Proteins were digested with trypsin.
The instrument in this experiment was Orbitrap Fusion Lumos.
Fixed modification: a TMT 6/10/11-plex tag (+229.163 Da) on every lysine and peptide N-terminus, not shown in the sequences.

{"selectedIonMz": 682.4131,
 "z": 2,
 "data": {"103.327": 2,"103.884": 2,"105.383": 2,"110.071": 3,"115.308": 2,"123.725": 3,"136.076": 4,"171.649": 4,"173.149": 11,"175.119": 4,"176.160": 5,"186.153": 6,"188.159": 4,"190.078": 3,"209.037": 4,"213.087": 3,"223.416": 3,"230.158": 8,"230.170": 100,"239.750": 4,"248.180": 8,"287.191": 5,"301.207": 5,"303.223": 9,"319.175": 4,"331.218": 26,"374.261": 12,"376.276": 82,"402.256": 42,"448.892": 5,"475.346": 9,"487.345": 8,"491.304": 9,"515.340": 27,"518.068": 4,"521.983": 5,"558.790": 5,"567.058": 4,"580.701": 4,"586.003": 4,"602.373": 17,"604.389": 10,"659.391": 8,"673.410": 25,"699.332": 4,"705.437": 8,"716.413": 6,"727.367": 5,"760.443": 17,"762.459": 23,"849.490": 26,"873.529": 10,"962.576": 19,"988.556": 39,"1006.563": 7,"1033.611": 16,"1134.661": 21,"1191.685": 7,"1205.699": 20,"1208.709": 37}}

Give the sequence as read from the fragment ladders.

Precursor (2+) at m/z 682.4131: neutral mass 1362.812 Da.

Reading the y ions from the C-terminus, with water plus a proton (19.018) as the start:
y1 376.276: +357.258 = K(+229.16)
y2 491.304: +115.028 = D
y3 604.389: +113.085 = L/I
y4 705.437: +101.048 = T
y5 762.459: +57.022 = G
y6 849.490: +87.031 = S
y7 962.576: +113.086 = L/I
y8 1033.611: +71.035 = A
MH+ minus the last y ion: 330.21 = T with the terminal +229.16

From the N-terminus, the b series, with one proton (1.007) as its origin:
b1 331.218: +330.211 = T with the terminal +229.16
b2 402.256: +71.038 = A
b3 515.340: +113.084 = L/I
b4 602.373: +87.033 = S
b5 659.391: +57.018 = G
b6 760.443: +101.052 = T
b7 873.529: +113.086 = L/I
b8 988.556: +115.027 = D
MH+ minus water minus the last b ion: 357.25 = K(+229.16)

We match the spectrum to TALSGTLDK, calculated mass 1362.812 Da. Telling L from I takes more than these masses.

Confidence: 0.99
Matched peaks: 230.170 = intact tag; 303.223 = a1; 331.218 = b1; 374.261 = a2; 376.276 = y1; 402.256 = b2; 487.345 = a3; 491.304 = y2; 515.340 = b3; 602.373 = b4; 604.389 = y3; 659.391 = b5; 673.410 = parent-H2O++; 705.437 = y4; 760.443 = b6; 762.459 = y5; 849.490 = y6; 873.529 = b7; 962.576 = y7; 988.556 = b8; 1033.611 = y8